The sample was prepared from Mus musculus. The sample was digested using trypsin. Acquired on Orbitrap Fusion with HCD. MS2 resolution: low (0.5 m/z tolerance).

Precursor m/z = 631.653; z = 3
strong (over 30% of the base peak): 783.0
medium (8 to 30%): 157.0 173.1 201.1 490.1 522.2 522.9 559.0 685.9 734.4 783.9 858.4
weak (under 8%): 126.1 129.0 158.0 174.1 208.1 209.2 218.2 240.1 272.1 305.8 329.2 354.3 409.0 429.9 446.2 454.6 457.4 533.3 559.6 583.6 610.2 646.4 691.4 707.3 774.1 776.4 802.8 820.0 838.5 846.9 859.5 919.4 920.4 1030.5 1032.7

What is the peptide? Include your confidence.
SLQPPPGRSDPDLSSSPR 0.99

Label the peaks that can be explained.
157.0 y1-H2O+ | 173.1 a2+ | 201.1 b2+ | 329.2 b3+ | 490.1 y14+++ | 533.3 y5+ | 646.4 y6+ | 685.9 y13++ | 734.4 y14++ | 783.0 y15++ | 846.9 y16++ | 858.4 y8+ | 859.5 y8+ M+1

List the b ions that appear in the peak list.
b2 and b3.

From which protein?
Serine/threonine-protein kinase BRSK1 (Brsk1, Q5RJI5), residues 743 to 760.

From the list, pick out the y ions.
y5, y6, y8, y13, y14, y15 and y16.

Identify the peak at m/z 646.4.
Assignment for m/z 646.4: y6+, i.e. the last 6 residues (LSSSPR), charge 1+.